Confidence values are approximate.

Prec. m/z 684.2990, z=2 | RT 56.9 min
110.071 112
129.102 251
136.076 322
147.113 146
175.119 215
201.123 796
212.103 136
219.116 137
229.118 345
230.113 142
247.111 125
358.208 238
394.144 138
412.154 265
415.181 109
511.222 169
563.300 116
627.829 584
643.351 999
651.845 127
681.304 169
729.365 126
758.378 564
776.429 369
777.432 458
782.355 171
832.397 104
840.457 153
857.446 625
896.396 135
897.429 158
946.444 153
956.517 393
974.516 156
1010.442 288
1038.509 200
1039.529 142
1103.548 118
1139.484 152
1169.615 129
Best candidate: DLENNTM[+15.9949]EVMR
How sure: low, 55%
Next best: DLENNTMEVM[+15.9949]R [low, 45%]
The site of the modification is ambiguous.
Precursor neutral mass: 1366.583 Da
Interpreted peaks, assuming the first:
| m/z | ion |
|---|---|
| 175.119 | y1 |
| 201.123 | a2 |
| 229.118 | b2 |
| 681.304 | y5 |
| 782.355 | y6 |
| 832.397 | y7-CH4SO |
| 896.396 | y7 |
| 946.444 | y8-CH4SO |
| 1010.442 | y8 |
| 1139.484 | y9 |

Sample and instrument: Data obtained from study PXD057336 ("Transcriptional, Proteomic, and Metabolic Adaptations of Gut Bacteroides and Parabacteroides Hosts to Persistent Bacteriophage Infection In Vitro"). Proteins were proteolysed with trypsin. Tandem mass spectra were obtained on Orbitrap Exploris 480 by means of HCD fragmentation.